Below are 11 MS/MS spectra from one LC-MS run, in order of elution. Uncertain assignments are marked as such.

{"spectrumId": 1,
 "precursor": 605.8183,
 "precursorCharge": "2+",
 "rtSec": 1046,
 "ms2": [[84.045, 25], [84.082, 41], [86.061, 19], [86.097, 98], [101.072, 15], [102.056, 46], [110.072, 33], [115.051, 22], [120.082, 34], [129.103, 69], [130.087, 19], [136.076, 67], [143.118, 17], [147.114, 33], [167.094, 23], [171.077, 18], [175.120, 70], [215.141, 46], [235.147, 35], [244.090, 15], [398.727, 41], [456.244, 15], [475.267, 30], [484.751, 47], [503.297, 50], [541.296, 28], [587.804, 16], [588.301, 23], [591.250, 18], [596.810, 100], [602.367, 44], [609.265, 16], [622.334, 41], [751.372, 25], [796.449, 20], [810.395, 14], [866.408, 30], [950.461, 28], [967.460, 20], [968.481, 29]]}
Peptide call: ELGDH(cam)VTNLR
Match confidence: 0.75
Explained peaks: imm E-H2O (84.045); imm L/I (86.097); a1 (102.056); imm H (110.072); y1 (175.120); a2 (215.141); y6++ (398.727); y7++ (456.244); y8++ (484.751); y4 (503.297); y9++ (541.296); b5-H2O (591.250); prec-H2O++ (596.810); y5 (602.367); b5 (609.265); y6 (796.449)

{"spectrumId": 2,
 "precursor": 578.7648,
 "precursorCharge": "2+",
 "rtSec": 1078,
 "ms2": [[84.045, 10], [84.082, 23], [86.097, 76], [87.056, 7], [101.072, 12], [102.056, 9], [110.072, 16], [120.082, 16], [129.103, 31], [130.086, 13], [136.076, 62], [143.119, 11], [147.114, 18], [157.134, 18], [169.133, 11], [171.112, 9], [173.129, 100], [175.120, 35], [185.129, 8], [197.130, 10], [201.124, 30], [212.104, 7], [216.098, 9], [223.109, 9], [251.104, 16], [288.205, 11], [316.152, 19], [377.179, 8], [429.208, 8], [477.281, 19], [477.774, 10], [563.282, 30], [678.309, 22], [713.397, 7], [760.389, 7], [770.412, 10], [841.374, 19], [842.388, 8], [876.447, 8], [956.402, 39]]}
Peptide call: SLDYDSVSDR
Match confidence: 0.99
Modifications: none
Chemical formula: C47H73N13O21
Precursor error: +9.2 ppm
Order not shown by the fragments: S1-L2, S6-V7, S8-D9
Explained peaks: imm L/I (86.097); imm Y (136.076); a2 (173.129); y1 (175.120); b2 (201.124); b3 (316.152); y3 (377.179); y5 (563.282); y6 (678.309); y7 (841.374); y8 (956.402)

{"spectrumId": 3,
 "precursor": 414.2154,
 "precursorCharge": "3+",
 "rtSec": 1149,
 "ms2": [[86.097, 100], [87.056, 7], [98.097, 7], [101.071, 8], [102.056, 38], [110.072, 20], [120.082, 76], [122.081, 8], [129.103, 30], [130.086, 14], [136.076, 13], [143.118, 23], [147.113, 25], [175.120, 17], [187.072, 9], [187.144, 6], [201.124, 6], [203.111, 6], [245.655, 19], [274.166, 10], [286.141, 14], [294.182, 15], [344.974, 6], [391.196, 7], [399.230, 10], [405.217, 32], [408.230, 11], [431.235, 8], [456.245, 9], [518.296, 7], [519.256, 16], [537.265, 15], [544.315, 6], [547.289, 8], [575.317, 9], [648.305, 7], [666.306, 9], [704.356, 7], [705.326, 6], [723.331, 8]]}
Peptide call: FK(me)DLGEENFK
Match confidence: 0.70
Not ruled out: FKD(me)LGEENFK (confidence 0.15)
Explained peaks for the first candidate: imm L/I (86.097); imm N (87.056); imm E (102.056); imm F (120.082); y1-H2O (129.103); y1-NH3 (130.086); y1 (147.113); internal GE (187.072); b3++ (203.111); internal DLG (286.141); y2 (294.182); y3-NH3 (391.196); b3 (405.217); y3 (408.230); b4 (518.296); y4-H2O (519.256); y4 (537.265); y9++ (547.289); b5 (575.317); y5-H2O (648.305); y5 (666.306); b6 (704.356); y6-H2O (705.326); y6 (723.331)

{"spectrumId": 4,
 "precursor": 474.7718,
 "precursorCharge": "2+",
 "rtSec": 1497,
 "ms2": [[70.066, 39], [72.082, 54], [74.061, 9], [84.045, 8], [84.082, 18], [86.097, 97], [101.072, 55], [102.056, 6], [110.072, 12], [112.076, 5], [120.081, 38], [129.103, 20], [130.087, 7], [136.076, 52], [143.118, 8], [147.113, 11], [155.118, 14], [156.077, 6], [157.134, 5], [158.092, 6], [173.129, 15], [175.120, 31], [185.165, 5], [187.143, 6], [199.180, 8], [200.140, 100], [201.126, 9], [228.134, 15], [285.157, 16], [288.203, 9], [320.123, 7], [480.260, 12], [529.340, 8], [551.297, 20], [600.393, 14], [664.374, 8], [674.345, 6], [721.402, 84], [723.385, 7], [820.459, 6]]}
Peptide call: (cam)-AVGLAGTFR
Match confidence: 0.85
Modifications: carbamidomethylation on the N-terminus
Chemical formula: C42H69N13O12
Precursor error: +10.7 ppm
Order not shown by the fragments: G6-F8
Explained peaks: imm V (72.082); imm T (74.061); imm L/I (86.097); a1 (101.072); imm F (120.081); y1-NH3 (158.092); y1 (175.120); a2 (200.140); b2 (228.134); b3 (285.157); y4 (480.260); y5 (551.297); y6 (664.374); y7 (721.402); y8 (820.459)

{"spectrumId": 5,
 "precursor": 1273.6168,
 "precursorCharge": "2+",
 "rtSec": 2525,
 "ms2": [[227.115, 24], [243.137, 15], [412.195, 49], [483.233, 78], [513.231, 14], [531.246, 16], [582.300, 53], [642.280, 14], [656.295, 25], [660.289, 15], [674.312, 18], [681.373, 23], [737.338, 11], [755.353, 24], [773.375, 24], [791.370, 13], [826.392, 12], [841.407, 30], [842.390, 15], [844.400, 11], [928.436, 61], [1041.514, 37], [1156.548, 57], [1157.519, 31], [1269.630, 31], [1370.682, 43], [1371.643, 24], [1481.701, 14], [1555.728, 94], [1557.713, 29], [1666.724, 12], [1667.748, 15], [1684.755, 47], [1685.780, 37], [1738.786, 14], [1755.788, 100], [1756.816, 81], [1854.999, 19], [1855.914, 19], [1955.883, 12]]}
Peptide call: IESSSSTVAEGQTLDLSC(cam)VVAGQAH
Match confidence: 0.99
Modifications: carbamidomethylation on C18
Chemical formula: C104H172N30O42S
Precursor error: +8.8 ppm
Order not shown by the fragments: I1-E2, S3-V8, A9-Q12, G22-Q23, A24-H25
Explained peaks: y2 (227.115); b2 (243.137); y4 (412.195); y5 (483.233); y6 (582.300); b7-H2O (674.312); y7 (681.373); b8-H2O (773.375); b8 (791.370); y8 (841.407); b9-H2O (844.400); y9 (928.436); y10 (1041.514); y11 (1156.548); y12 (1269.630); y13 (1370.682); y14-NH3 (1481.701)

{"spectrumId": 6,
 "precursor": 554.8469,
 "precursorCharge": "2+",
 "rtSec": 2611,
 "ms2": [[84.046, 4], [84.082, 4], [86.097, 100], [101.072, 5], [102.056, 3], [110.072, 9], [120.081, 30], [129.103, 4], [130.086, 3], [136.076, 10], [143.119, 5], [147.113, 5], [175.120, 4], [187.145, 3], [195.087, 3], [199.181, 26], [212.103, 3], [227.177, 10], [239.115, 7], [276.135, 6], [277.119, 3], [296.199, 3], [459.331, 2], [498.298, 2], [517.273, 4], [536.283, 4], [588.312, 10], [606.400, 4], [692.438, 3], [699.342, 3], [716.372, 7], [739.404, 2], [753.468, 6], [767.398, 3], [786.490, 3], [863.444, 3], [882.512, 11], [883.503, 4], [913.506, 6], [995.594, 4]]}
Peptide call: ILEFFGLK(me)K
Match confidence: 0.85
Modifications: methylation on K8
Chemical formula: C56H89N11O12
Precursor error: +9.0 ppm
Order not shown by the fragments: G6-K8
Explained peaks: imm E-H2O (84.046); imm K-NH3 (84.082); imm L/I (86.097); imm E (102.056); imm F (120.081); y1-H2O (129.103); y1-NH3 (130.086); y1 (147.113); a2 (199.181); b2 (227.177); internal EF (277.119); y4 (459.331); y8++ (498.298); y5 (606.400); y6 (753.468); y7 (882.512); y8 (995.594)

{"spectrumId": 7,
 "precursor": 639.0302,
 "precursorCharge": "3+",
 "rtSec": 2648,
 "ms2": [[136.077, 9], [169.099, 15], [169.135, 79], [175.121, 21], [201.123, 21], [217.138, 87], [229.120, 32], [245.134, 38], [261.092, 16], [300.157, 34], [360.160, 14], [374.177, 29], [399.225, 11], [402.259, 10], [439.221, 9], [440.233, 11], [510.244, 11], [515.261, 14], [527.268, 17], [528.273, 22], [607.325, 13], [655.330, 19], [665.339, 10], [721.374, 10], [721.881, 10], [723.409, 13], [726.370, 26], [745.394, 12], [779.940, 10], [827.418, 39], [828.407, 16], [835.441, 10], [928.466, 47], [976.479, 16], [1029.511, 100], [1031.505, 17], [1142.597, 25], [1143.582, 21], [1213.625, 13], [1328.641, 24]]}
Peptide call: STPAITLESPDIK(me)YPLR
Match confidence: 0.35
Explained peaks: imm Y (136.077); y1 (175.121); y6++ (402.259); y10-H2O++ (607.325); y12++ (723.409); y13++ (779.940)

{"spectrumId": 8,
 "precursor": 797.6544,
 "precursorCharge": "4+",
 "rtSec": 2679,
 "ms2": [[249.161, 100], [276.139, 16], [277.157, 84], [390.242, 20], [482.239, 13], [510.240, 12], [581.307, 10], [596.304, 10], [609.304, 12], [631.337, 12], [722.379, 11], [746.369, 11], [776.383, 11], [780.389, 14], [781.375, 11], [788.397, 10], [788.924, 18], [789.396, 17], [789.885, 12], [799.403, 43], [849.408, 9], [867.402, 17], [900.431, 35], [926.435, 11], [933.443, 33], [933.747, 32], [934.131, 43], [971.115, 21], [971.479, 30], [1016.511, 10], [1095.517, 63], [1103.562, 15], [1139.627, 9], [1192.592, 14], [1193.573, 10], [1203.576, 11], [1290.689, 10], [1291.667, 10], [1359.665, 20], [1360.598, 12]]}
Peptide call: YLIVVTDGHPLEGYK(me)EPC(cam)GGLEDAVNEAK
Match confidence: 0.20
Not ruled out: YLIVVTDGHPLEGYKEPC(cam)GGLE(me)DAVNEAK (confidence 0.05); YLIVVTDGHPLE(me)GYKEPC(cam)GGLEDAVNEAK (confidence 0.05); YLIVVTDGHPLEGYKE(me)PC(cam)GGLEDAVNEAK (confidence 0.05)
Explained peaks for the first candidate: a2 (249.161); b2 (277.157); b3 (390.242); y6 (631.337); y7 (746.369); y21+++ (776.383); y24+++ (867.402); y25+++ (900.431); y26+++ (933.443); y9-NH3 (971.479); y20++ (1095.517)

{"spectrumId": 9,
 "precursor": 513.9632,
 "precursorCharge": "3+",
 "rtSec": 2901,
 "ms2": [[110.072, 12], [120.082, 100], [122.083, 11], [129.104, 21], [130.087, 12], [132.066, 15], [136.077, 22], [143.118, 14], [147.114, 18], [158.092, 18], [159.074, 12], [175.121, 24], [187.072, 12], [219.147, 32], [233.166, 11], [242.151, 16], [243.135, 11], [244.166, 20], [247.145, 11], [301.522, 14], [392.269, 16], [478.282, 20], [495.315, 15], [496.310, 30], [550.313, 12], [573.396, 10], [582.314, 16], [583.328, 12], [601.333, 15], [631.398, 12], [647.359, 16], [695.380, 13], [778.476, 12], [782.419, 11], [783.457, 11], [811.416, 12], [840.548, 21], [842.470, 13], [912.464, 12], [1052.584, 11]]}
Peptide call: VFLQQLEVFM(ox)K(me)K
Match confidence: 0.40
Explained peaks: imm F (120.082); y1-H2O (129.104); y1-NH3 (130.087); y1 (147.114); a2 (219.147); b2 (247.145); y9-NH3++ (582.314); y4 (583.328); y10++ (647.359); y8 (1052.584)

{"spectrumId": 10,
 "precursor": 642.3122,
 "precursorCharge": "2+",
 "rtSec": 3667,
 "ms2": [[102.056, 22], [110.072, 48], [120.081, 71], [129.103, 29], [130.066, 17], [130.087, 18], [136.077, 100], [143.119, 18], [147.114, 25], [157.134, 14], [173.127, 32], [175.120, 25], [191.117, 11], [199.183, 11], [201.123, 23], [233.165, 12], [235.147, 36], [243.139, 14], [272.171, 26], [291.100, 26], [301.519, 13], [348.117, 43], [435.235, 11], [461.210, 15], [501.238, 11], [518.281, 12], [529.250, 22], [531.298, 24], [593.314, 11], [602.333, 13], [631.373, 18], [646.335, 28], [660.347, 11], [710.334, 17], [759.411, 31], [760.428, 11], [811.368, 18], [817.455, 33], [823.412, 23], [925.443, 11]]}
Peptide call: (fo)-FDGILGM(ox)AYPR
Match confidence: 0.85
Modifications: formylation on the N-terminus and oxidation on M7
Chemical formula: C58H86N14O17S
Precursor error: +6.4 ppm
Order not shown by the fragments: F1-D2, G6-A8
Explained peaks: imm F (120.081); imm Y (136.077); y1 (175.120); y2 (272.171); b2 (291.100); b3 (348.117); y3 (435.235); b4 (461.210); y6-CH4SO (646.335); y6 (710.334); y7 (823.412)

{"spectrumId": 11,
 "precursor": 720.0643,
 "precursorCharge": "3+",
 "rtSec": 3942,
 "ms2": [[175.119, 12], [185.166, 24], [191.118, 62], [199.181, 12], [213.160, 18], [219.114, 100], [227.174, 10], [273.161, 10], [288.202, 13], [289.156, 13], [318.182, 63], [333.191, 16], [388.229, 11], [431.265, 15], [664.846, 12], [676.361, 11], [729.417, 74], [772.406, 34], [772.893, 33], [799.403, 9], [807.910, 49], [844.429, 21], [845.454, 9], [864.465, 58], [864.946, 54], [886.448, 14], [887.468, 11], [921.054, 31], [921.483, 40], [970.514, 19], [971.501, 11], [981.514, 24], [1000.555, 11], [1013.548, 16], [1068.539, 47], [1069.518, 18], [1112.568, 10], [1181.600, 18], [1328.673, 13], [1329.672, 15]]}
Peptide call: AFVILASQFLSHDPE(me)QLTK
Match confidence: 0.65
Not ruled out: AFVILASQFLSHDPEQLTK(me) (confidence 0.20)
Explained peaks for the first candidate: internal VI-CO (185.166); a2 (191.118); internal IL-CO (199.181); internal VI (213.160); b2 (219.114); internal IL (227.174); b3 (318.182); b4 (431.265); y11++ (664.846); y6 (729.417); y13++ (772.406); y14-NH3++ (799.403); y14++ (807.910); y7 (844.429); y15++ (864.465); y17++ (970.514); y8 (981.514); y9 (1068.539); y10 (1181.600); y11 (1328.673); y11 isotope (1329.672)

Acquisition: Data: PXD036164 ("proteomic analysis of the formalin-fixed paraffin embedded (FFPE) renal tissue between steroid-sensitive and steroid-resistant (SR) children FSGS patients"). This one is from Homo sapiens. Experimental condition: material: kidney biopsy, formalin-fixed paraffin-embedded; clinical group: focal segmental glomerulosclerosis (children). Protease: trypsin. MS/MS on Q Exactive HF, fragmentation by HCD.